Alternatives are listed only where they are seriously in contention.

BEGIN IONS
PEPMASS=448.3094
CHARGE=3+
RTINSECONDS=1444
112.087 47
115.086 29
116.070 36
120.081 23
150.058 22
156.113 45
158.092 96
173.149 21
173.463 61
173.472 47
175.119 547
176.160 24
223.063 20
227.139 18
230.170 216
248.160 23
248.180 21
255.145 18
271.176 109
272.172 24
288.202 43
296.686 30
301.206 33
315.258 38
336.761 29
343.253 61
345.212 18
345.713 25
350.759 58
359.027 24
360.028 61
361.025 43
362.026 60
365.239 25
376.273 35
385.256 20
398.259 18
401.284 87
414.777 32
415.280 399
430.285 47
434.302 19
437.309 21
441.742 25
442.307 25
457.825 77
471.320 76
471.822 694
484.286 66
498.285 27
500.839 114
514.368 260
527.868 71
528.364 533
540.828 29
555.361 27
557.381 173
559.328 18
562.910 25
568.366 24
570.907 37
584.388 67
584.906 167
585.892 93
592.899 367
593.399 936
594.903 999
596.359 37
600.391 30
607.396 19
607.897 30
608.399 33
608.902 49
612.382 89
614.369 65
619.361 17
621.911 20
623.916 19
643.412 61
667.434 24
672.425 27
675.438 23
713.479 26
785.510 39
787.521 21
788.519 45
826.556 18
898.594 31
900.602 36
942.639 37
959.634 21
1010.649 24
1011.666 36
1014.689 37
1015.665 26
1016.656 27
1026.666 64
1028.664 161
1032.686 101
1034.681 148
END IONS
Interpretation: [TMT6plex]-LK[TMT6plex]ELILR
Est. probability: 99%
Modified residues: a TMT 6/10/11-plex tag on the N-terminus and a TMT 6/10/11-plex tag on K2
Theoretical neutral mass: 1341.9114 Da
Mass error: -3.7 ppm
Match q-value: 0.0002
Source protein: UBL3-like ubiquitin domain-containing protein (CTHT_0039510, G0S4A8)
Protein's organism: Chaetomium thermophilum
Residues whose order the peaks leave open: none
Marked peaks: 471.822 b4^2; 175.119 y1; 528.364 b5^2; 415.280 b3^2; 514.368 y4; 230.170 intact tag; 584.906 b6^2; 500.839 y6^2; 271.176 y2-17; 158.092 y1-17; 401.284 y3; 343.253 b1; 643.412 y5; 350.759 b2^2; 112.087 imm. R-17; 288.202 y2; 315.258 a1; 942.639 b4; 600.391 int. K[TMT6plex]EL; 713.479 int. K[TMT6plex]ELI; 442.307 parent-18^3

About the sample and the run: Taxonomy: Thermochaetoides thermophila. Mycelium ground in liquid nitrogen, phenol extraction, trypsin digestion, TMT-10plex labelling, high-pH reversed-phase fractionation; HILIC glycopeptide enrichment with PNGase F deglycosylation; nanoLC-MS/MS data-dependent acquisition on Orbitrap. Experimental condition: strain: CGMCC 3.17990; material: mycelium; medium: CCM medium; time: 3 days growth; temperature: 30, 50 and 55 °C mixed in one TMT set; fraction: 15. The proteins were cleaved with trypsin. Instrument and fragmentation method: Q Exactive Plus, HCD.